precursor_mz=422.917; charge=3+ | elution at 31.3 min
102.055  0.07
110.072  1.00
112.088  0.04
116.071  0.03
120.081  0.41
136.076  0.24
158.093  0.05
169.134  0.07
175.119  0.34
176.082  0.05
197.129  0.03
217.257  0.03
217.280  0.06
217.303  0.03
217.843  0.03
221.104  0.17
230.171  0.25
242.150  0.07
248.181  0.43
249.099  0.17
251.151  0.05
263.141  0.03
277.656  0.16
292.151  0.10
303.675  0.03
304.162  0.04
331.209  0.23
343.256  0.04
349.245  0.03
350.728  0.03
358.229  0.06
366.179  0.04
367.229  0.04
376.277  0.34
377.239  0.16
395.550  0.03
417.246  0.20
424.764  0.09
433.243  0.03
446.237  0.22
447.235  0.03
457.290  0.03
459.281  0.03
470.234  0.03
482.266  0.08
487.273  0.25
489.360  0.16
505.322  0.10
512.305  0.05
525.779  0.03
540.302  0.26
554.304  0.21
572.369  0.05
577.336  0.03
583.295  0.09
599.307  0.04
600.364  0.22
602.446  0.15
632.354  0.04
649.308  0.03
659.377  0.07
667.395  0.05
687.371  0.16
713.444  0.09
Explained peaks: 102.055 immonium E, 110.072 immonium H, 112.088 immonium R-NH3, 158.093 y1-NH3, 175.119 y1, 230.171 intact tag, 277.656 y4 2+, 304.162 y2, 358.229 b2, 417.246 y3, 459.281 a3, 482.266 y8-NH3 2+, 487.273 b3, 554.304 y4, 600.364 b4, 667.395 y5, 713.444 b5
Peptide matches: {"(tmt)-GAELLHLER": "99%"}
Mods: a TMT 6/10/11-plex tag on the N-terminus
Matched intensity: 40%
Cleavages seen: 7 of 8
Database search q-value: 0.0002
Apparently also in the isolation window: (tmt)-FYFHDGVR [z=3] - 331.209 y3, 446.237 y4, 540.302 b2, 583.295 y5, 687.371 b3

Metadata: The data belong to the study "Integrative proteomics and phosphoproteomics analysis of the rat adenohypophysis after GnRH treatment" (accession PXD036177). Taxonomy: Rattus norvegicus. The sample: material: adenohypophysis; multiplexed conditions: negative control and GnRH (gonadorelin) treated. Digestion enzyme: trypsin. Fragmentation by HCD; spectra measured on Q Exactive HF.